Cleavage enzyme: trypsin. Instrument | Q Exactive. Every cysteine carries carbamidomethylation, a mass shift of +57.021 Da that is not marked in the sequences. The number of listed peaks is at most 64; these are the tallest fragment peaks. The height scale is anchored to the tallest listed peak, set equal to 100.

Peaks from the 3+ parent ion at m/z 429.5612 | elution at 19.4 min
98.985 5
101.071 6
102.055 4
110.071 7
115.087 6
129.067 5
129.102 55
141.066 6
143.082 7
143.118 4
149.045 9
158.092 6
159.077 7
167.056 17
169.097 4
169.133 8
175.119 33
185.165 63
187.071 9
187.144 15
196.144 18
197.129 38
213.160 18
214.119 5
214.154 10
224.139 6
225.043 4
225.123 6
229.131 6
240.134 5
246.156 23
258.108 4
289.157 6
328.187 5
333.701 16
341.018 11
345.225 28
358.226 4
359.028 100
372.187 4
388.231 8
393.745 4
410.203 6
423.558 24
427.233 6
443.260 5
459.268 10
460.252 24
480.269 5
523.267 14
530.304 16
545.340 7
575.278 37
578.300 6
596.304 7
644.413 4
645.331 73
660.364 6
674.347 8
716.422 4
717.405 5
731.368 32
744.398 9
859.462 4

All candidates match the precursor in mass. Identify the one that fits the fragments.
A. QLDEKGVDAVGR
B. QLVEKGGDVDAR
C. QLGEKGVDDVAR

C
Ion matches (b and y): 2 for A, 6 for B and 9 for C.

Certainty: firm, 99%
Matched peaks: y1+ = 175.119; y2+ = 246.156; y3+ = 345.225; y4+ = 460.252; y5+ = 575.278; y6+ = 674.347; y7+ = 731.368; y8+ = 859.462; y10++ = 523.267; y1-NH3+ = 158.092; y2-NH3+ = 229.131; b2-H2O+ = 224.139; b2-NH3+ = 225.123; b4-H2O+ = 410.203; b6-NH3+ = 596.304; a1+ = 101.071; a2+ = 214.154; parent-H2O+++ = 423.558; int GEKG = 372.187; immonium E = 102.055
Probably co-isolated: LVDAAAAAR [z=2] - b2+ = 213.160; b3+ = 328.187; y4+ = 388.231; y5+ = 459.268; y6+ = 530.304; y7+ = 645.331; y8+ = 744.398